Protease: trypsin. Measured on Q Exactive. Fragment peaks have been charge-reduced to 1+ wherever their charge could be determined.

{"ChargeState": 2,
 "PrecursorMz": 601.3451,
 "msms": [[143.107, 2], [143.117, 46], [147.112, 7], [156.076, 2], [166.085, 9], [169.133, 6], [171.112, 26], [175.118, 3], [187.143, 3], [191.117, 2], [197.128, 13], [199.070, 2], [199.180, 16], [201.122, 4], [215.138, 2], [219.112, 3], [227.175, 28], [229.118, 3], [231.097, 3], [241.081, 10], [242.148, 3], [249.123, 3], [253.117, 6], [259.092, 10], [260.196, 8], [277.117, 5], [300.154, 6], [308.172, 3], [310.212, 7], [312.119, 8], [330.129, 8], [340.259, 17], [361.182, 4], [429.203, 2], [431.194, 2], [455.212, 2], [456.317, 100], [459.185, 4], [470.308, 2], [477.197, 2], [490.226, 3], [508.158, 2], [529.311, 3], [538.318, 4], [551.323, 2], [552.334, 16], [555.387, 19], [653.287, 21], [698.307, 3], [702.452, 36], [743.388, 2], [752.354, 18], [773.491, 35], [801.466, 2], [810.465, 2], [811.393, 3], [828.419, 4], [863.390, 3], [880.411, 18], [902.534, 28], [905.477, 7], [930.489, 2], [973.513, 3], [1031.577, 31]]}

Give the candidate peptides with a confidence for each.
AVEEAFVPVIK (99%)

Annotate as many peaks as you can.
m/z 147.11: y(1)
m/z 260.20: y(2)
m/z 456.32: y(4)
m/z 555.39: y(5)
m/z 702.45: y(6)
m/z 773.49: y(7)
m/z 902.53: y(8)
m/z 1031.58: y(9)
m/z 171.11: b(2)
m/z 300.15: b(3)
m/z 143.12: a(2)
m/z 169.13: int. VP-CO
m/z 191.12: int. AF-CO
m/z 197.13: int. VP
m/z 201.12: int. VE-CO
m/z 219.11: int. AF
m/z 229.12: int. VE
m/z 231.10: int. EE-CO
m/z 241.08: int. EE-H2O
m/z 259.09: int. EE
m/z 310.21: int. PVI
m/z 312.12: int. EEA-H2O
m/z 330.13: int. EEA
m/z 477.20: int. EEAF

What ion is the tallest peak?
The signal at m/z 456.317 is annotated y(4): the last 4 residues (PVIK), charge 1+.

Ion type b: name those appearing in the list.
b2 and b3.

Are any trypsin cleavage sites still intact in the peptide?
It has none.

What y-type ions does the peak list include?
y1, y2, y4, y5, y6, y7, y8 and y9.